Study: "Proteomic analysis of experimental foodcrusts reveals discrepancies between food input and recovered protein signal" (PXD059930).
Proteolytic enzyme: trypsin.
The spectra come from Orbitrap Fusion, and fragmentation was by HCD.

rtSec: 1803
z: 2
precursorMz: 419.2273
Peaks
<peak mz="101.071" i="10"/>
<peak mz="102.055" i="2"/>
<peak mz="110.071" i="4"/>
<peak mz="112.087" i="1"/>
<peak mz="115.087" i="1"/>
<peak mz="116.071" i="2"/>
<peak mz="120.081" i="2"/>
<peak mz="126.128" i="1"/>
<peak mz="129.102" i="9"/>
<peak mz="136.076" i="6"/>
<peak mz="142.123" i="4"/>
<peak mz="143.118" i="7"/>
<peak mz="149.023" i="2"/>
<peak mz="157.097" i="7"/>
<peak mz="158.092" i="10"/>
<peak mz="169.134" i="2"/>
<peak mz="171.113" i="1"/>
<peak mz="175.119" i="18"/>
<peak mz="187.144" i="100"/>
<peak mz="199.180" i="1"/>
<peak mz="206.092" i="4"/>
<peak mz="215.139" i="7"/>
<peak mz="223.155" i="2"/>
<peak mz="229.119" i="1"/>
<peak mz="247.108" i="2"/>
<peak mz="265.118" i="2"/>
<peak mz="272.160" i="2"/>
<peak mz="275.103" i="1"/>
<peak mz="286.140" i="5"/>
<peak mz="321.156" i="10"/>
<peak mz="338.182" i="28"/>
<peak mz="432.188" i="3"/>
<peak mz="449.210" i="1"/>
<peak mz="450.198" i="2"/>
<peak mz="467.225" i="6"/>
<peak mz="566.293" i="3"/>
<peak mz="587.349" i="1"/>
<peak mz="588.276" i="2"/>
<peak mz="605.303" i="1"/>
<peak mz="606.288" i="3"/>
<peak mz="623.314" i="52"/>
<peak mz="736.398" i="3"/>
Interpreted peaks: 175.12 (y1) | 338.18 (y2) | 467.23 (y3) | 566.29 (y4) | 623.31 (y5) | 736.40 (y6) | 215.14 (b2) | 272.16 (b3) | 158.09 (y1-17) | 321.16 (y2-17) | 449.21 (y3-18) | 450.20 (y3-17) | 605.30 (y5-18) | 606.29 (y5-17) | 187.14 (a2) | 129.10 (int GV-28) | 143.12 (int LG-28) | 157.10 (int GV) | 171.11 (int LG) | 229.12 (int VE) | 286.14 (int GVE) | 102.06 (immonium E) | 112.09 (immonium R-17) | 136.08 (immonium Y)
Ranking:
- TLGVEYR	99%
Monoisotopic mass: 836.4392 Da
From protein: Dihydrolipoyl dehydrogenase (BVRB_3g059720, A0A0J8CTT4)
Location: 411-417
Residues the ladder does not order: none